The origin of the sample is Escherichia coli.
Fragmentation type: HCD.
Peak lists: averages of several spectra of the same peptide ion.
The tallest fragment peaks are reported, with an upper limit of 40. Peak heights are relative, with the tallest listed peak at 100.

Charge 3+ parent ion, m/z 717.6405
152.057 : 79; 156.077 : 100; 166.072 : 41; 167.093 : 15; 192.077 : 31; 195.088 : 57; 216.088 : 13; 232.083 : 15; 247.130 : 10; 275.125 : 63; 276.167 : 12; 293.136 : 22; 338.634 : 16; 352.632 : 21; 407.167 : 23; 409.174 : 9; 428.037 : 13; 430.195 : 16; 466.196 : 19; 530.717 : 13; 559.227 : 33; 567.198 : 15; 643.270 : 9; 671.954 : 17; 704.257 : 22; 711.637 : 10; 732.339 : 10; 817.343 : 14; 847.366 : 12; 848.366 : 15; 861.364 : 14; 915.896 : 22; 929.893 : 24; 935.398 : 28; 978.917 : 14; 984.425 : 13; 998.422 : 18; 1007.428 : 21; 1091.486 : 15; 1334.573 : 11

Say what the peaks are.
y1 (156.077), a2 (167.093), b2 (195.088), y2-H2O (275.125), y2 (293.136), b6^2 (352.632), b4 (407.167), b7^2 (409.174), y3 (430.195), b8^2 (466.196), b9^2 (530.717), b10^2 (559.227), b5 (567.198), b12-H2O^2 (643.270), y18^3 (671.954), b6 (704.257), precursor-H2O^3 (711.637), b7 (817.343), y7 (848.366), b16^2 (861.364), b17^2 (929.893), y8 (935.398), y17^2 (978.917), b18^2 (998.422), y18^2 (1007.428), y10 (1091.486), y12 (1334.573)

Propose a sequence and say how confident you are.
HGPDC[+57.0215]HLNEGVSGHSHHHH (prob. 99%)